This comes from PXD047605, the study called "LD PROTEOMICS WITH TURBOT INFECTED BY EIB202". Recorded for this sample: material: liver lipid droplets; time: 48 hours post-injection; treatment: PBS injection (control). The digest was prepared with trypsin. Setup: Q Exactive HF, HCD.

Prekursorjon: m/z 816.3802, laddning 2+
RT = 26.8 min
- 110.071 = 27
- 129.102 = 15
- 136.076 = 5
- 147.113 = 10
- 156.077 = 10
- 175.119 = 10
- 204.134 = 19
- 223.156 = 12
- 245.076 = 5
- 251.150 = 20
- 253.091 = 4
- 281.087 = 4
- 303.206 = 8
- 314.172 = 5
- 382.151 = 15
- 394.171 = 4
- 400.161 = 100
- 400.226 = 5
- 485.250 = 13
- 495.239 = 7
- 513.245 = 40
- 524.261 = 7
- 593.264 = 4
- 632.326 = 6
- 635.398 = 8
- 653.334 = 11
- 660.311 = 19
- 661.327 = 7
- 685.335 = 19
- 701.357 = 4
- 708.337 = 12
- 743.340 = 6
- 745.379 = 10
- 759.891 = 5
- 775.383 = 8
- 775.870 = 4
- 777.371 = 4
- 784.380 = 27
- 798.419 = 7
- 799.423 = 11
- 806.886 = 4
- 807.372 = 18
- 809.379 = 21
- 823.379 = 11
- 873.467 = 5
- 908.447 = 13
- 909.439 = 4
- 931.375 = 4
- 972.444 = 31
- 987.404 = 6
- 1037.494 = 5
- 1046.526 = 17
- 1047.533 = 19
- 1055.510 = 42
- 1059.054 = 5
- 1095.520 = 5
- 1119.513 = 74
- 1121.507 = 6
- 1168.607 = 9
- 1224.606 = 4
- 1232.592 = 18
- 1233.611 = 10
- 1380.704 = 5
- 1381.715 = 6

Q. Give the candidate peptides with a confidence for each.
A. FDHIFYTGNSM[Oxidation]VGK
Reliability: 99%

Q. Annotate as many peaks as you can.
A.
  400.161 b3
  1119.513 y10
  1055.510 y10-CH4SO
  513.245 b4
  972.444 y9
  110.071 imm(H)
  784.380 precursor-CH4SO²⁺
  809.379 y8
  251.150 int HI
  660.311 b5
  685.335 y12²⁺
  204.134 y2
  807.372 precursor-H2O²⁺
  1232.592 y11
  129.102 y1-H2O
  382.151 b3-H2O
  908.447 y9-CH4SO
  485.250 a4
  223.156 int HI-CO
  708.337 y7
  653.334 y12-CH4SO²⁺
  823.379 b6
  147.113 y1
  745.379 y8-CH4SO
  1168.607 y11-CH4SO
  303.206 y3
  495.239 b4-H2O
  743.340 b13²⁺
  136.076 imm(Y)
  253.091 int DH

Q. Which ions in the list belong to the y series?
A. y1, y2, y3, y7, y8, y9, y10, y11 and y12.

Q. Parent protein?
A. Aldehyde dehydrogenase family 3 member A2 (F2P81_009120, A0A6A4STS7), residues 181 to 194 (shared; other genes: 2).